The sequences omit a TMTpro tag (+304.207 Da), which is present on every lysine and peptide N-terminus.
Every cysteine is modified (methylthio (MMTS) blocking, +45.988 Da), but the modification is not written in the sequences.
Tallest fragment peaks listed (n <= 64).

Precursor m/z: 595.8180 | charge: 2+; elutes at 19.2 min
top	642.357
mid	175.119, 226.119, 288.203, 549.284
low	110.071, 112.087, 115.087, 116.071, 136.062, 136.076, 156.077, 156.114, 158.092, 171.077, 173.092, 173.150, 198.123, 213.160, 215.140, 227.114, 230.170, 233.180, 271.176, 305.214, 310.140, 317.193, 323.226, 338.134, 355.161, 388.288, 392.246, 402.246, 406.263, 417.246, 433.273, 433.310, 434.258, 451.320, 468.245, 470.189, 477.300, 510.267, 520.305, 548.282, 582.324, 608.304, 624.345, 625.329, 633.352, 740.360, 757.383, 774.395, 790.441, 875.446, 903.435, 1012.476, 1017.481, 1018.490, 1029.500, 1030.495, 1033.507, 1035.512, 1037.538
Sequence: EDPQELR (prob. 95%)
Modified residues: only the fixed ones
Monoisotopic mass: 1189.6264 Da
Precursor mass error: -4.1 ppm
Intensity explained: 70%
Cleavages seen: 5 of 6
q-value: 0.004
Measured neutral mass: 1189.621 Da
Termini: one end was not made by the enzyme
Ions assigned: 112.087 (imm R-NH3), 158.092 (y1-NH3), 175.119 (y1), 198.123 (internal PQ-CO), 226.119 (internal PQ), 271.176 (y2-NH3), 288.203 (y2), 305.214 (cleaved tag), 355.161 (internal PQE), 406.263 (a1), 417.246 (y3), 434.258 (b1), 468.245 (internal PQEL), 470.189 (internal DPQE), 549.284 (b2), 624.345 (y5-H2O), 625.329 (y5-NH3), 642.357 (y5), 740.360 (y6-NH3), 757.383 (y6), 774.395 (b4), 875.446 (a5), 903.435 (b5)

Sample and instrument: Species sampled: Homo sapiens. The sample: strain: LNCaP; material: nuclear lysate. Peptides were generated by digestion with trypsin. The instrument in this experiment was Orbitrap Exploris 480; ions were fragmented by HCD.